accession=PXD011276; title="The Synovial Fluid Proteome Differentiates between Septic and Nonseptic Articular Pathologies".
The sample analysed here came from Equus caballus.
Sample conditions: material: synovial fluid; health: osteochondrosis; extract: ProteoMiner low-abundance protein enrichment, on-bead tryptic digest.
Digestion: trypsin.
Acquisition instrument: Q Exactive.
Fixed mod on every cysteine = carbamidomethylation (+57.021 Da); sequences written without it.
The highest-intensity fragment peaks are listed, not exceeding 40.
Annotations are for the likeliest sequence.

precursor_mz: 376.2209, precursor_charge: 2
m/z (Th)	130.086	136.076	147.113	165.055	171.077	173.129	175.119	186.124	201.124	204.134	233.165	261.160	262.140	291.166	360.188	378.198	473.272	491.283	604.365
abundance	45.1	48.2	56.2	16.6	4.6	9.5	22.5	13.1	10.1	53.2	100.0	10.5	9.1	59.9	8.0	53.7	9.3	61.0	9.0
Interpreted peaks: 130.086 (y1-NH3); 147.113 (y1); 173.129 (internal LS-CO); 186.124 (y2-H2O); 201.124 (internal LS); 204.134 (y2); 233.165 (a2); 261.160 (b2); 291.166 (y3); 360.188 (y4-H2O); 378.198 (y4); 473.272 (y5-H2O); 491.283 (y5); 604.365 (y6)
Assignment: FILSSGK - 99%
PTMs: none; Calculated mass: 750.4276 Da; Error: -0.5 ppm; Explained intensity: 83%; Order not fixed by the main ion series: none